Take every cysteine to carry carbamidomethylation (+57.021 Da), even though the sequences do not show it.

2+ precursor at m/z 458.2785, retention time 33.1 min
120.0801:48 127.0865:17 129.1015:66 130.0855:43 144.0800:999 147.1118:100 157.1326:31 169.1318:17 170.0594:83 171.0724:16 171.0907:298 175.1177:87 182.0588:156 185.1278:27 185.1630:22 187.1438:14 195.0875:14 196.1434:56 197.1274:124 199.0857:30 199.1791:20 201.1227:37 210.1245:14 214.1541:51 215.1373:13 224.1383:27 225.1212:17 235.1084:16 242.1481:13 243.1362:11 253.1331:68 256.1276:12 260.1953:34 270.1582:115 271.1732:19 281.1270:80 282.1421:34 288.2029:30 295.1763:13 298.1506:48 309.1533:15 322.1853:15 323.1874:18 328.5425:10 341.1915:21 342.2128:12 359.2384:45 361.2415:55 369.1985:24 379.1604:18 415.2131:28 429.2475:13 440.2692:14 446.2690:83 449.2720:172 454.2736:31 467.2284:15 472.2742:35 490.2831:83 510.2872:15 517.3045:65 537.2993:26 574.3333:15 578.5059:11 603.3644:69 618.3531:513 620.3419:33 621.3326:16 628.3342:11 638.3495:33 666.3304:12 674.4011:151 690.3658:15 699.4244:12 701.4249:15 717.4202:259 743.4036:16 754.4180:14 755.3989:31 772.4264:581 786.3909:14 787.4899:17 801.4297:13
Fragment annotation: 147.11 [y1]; 260.20 [y2]; 361.24 [y3]; 490.28 [y4]; 603.36 [y5]; 674.40 [y6]; 787.49 [y7]; 242.15 [b2]; 129.10 [y1-H2O]; 130.09 [y1-NH3]; 472.27 [y4-H2O]; 224.14 [b2-H2O]; 225.12 [b2-NH3]; 295.18 [b3-H2O]; 537.30 [b5-H2O]; 638.35 [b6-H2O]; 214.15 [a2]; 449.27 [p-H2O^2]
Best hit: QLALETIK
Chance of being right: 0.99
PTMs: none
Molecular formula: C41H74N10O13
Error: -1.3 ppm
Cleavages seen: 7 of 7
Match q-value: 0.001
Protein: Protein mel-28 (mel-28, Q18508)
Protein positions: 780-787

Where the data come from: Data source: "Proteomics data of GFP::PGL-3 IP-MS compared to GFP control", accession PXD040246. organism=Caenorhabditis elegans. The sample: material: embryos; treatment: heat stress (26 °C); extract: GFP-Trap immunoprecipitation. The proteins were cleaved with trypsin. Measured on Orbitrap Exploris 480 (HCD).